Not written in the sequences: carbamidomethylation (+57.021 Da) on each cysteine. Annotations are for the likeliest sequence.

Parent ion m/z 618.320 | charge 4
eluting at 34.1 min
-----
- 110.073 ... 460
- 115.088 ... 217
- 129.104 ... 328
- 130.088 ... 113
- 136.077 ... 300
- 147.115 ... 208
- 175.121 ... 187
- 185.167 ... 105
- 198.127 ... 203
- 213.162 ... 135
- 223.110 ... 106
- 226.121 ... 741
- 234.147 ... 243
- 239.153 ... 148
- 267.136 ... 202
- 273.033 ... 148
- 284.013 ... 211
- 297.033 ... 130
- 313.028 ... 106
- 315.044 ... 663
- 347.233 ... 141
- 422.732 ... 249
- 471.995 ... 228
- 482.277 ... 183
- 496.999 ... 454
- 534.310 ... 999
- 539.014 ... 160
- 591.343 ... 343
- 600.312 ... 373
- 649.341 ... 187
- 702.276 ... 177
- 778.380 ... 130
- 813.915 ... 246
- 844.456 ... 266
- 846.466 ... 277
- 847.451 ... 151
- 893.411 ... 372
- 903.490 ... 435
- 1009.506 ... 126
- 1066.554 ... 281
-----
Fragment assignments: 147.115 -> y1 +K, 234.147 -> y2 +S, 347.233 -> y3 +L, 846.466 -> y8, 903.490 -> y9 +G, 1066.554 -> y10 +Y, 813.915 -> y15++, 482.277 -> b4, 844.456 -> b7 +HPQ, 422.732 -> b7++, 129.104 -> y1-H2O, 130.088 -> y1-NH3, 239.153 -> b2-NH3, 649.341 -> internal-PQPQPT, 110.073 -> immonium H, 136.077 -> immonium Y
Rank 1: VRPEHPQPQPTHYGPSSLDLSK (probable, 90%)
Calculated mass: 2469.2401 Da; Share of listed intensity explained: 38%; Cleavages seen: 8 of 21; Protein: APC membrane recruitment protein 1 (AMER1, Q5JTC6); Residues: 1090-1111; Protein's organism: Homo sapiens; Measured neutral mass: 2469.251 Da; Order taken from the database: V1-E4, H5-Q7, P8-H12, P15-D19

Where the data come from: This one is from Homo sapiens. Enzyme used for proteolysis: trypsin. The fragments were produced by HCD.